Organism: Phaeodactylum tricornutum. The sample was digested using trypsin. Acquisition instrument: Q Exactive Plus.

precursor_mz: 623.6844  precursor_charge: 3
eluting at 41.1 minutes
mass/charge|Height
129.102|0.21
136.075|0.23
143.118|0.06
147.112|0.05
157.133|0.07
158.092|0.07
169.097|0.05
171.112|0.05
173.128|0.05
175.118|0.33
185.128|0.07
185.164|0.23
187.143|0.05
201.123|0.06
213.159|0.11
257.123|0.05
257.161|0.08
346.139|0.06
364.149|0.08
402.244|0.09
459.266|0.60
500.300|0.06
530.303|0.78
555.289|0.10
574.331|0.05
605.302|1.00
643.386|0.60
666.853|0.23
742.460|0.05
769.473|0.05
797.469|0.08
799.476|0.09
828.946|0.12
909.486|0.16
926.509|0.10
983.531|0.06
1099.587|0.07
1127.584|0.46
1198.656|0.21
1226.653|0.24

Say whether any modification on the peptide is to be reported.
Negative.

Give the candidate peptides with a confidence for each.
VIMRPSIEGSGVIAGGAVR
Probability correct: 0.99
Competing matches: n/a

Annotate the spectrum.
175.118 [y1], 402.244 [y4], 459.266 [y5], 530.303 [y6], 643.386 [y7], 742.460 [y8], 799.476 [y9], 828.946 [y17++], 213.159 [b2], 500.300 [b4], 797.469 [b7], 926.509 [b8], 983.531 [b9], 1127.584 [b11], 1226.653 [b12], 158.092 [y1-NH3], 257.161 [y2-NH3], 909.486 [b8-NH3], 555.289 [b11-H2O++], 185.164 [a2], 769.473 [a7], 1099.587 [a11], 1198.656 [a12], 143.118 [int. AV-CO], 157.133 [int. IA-CO], 171.112 [int. AV], 173.128 [int. SI-CO], 185.128 [int. IA], 201.123 [int. SI], 257.123 [int. AGGA]